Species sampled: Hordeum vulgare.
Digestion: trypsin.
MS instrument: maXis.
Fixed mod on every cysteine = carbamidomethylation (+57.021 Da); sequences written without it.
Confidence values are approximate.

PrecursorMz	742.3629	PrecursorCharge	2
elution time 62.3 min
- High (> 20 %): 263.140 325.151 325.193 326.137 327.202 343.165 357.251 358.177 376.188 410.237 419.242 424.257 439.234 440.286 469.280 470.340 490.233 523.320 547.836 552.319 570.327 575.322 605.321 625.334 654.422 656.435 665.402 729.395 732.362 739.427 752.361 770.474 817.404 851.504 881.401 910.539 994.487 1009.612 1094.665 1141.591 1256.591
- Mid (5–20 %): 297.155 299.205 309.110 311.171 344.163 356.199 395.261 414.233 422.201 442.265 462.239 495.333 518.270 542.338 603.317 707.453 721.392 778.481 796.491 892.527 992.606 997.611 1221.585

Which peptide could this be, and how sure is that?
* NLDFLEM[Oxidation]WRPF - 0.99

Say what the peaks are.
263.140 y_2
325.151 b_3-H2O
326.137 b_3-NH3
343.165 b_3
376.188 LDF internal
419.242 y_3
462.239 a_4
490.233 b_4
575.322 a_5
603.317 b_5
605.321 y_4
732.362 b_6
752.361 y_5
817.404 y_6-CH4SO
881.401 y_6
994.487 y_7
1221.585 b_9
1256.591 y_9